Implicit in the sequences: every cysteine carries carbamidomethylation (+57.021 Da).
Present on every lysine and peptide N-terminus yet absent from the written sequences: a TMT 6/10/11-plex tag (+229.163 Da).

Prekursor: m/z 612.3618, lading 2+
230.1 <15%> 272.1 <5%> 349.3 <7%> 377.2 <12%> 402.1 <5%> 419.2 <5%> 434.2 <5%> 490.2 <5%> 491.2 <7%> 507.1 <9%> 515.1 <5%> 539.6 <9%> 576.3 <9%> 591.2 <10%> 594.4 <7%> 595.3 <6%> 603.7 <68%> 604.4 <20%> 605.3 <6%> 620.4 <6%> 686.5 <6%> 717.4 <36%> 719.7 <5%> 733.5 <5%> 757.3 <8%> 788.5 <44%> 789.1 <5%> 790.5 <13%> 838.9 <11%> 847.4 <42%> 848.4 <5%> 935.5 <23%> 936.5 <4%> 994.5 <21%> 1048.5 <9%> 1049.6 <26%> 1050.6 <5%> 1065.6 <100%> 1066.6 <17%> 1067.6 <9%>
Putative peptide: FGGIIAFNR
Match probability: 99%
Runners-up: none found
PTMs: only the fixed ones; Elemental formula: C55[13C]4H91N14[15N]O13; Calculated mass: 1222.7025 Da; Error: +5.3 ppm; Backbone bonds with an ion: 8 of 8; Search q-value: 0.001; Protein: Bifunctional purine biosynthesis protein PurH (purH, Q8X611); Protein positions: 316-324; Precursor neutral mass: 1222.709 Da; Specificity: one end was not made by the enzyme
Fragment annotation:
230.1 <15%>[?] 272.1 <5%>[y(2)-NH3+] 349.3 <7%>[a(1)+] 377.2 <12%>[b(1)+] 402.1 <5%>[?] 419.2 <5%>[y(3)-NH3+] 434.2 <5%>[b(2)+] 490.2 <5%>[y(4)-NH3+] 491.2 <7%>[b(3)+] 507.1 <9%>[y(4)+] 515.1 <5%>[?] 539.6 <9%>[?] 576.3 <9%>[?] 591.2 <10%>[?] 594.4 <7%>[?] 595.3 <6%>[?] 603.7 <68%>[precursor-H2O++] 604.4 <20%>[b(4)+] 605.3 <6%>[b(4)+ isotope] 620.4 <6%>[y(5)+] 686.5 <6%>[?] 717.4 <36%>[b(5)+] 719.7 <5%>[?] 733.5 <5%>[y(6)+] 757.3 <8%>[?] 788.5 <44%>[b(6)+] 789.1 <5%>[?] 790.5 <13%>[y(7)+] 838.9 <11%>[?] 847.4 <42%>[y(8)+] 848.4 <5%>[y(8)+ isotope] 935.5 <23%>[b(7)+] 936.5 <4%>[b(7)+ isotope] 994.5 <21%>[?] 1048.5 <9%>[?] 1049.6 <26%>[b(8)+] 1050.6 <5%>[b(8)+ isotope] 1065.6 <100%>[?] 1066.6 <17%>[?] 1067.6 <9%>[?]

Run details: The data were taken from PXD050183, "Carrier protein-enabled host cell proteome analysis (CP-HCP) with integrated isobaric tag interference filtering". Material from Escherichia coli was analysed. Recorded for this sample: strain: DH5-alpha; material: cell lysate digest; medium: LB broth. Protease: trypsin. Instrument used: Orbitrap Fusion. Fragmentation used: CID. Fragment m/z values are accurate only to about 0.5.